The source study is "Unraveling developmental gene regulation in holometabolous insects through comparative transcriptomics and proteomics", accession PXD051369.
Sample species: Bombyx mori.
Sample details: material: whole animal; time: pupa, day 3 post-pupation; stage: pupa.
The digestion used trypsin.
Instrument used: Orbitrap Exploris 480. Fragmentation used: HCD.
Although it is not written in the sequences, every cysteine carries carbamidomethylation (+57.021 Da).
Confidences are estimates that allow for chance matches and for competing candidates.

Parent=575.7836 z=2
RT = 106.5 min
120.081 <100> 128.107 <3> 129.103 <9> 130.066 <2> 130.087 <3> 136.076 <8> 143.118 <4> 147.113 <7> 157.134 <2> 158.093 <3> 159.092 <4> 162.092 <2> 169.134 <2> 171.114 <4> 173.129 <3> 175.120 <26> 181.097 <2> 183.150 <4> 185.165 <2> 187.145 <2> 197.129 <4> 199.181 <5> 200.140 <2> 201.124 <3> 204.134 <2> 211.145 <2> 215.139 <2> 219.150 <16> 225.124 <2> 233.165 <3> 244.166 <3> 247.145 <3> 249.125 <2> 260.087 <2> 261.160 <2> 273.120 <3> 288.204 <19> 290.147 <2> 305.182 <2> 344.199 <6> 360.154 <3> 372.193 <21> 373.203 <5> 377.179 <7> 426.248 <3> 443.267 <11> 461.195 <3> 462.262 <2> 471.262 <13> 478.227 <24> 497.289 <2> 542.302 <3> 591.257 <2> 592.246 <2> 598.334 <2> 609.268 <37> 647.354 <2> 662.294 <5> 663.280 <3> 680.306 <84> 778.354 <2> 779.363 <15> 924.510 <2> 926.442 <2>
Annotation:
120.081  immonium F
143.118  int(VA-28)
158.093  y1-17
171.114  int(VA)
175.120  y1
197.129  a2
219.150  int(FV-28)
225.124  b2
233.165  int(LF-28)
247.145  int(FV)
261.160  int(LF)
273.120  y2-17
290.147  y2
344.199  a3
360.154  y3-17
372.193  b3
377.179  y3
443.267  a4
471.262  b4
478.227  y4
542.302  b5
591.257  y5-18
592.246  y5-17
609.268  y5
662.294  y6-18
663.280  y6-17
680.306  y6
926.442  y8
Candidates, best first:
* [-17.0265]-QLFVAMTSDR, confident
Error: +3.3 ppm; Bond coverage: 8 of 9; Organism: Bombyx mori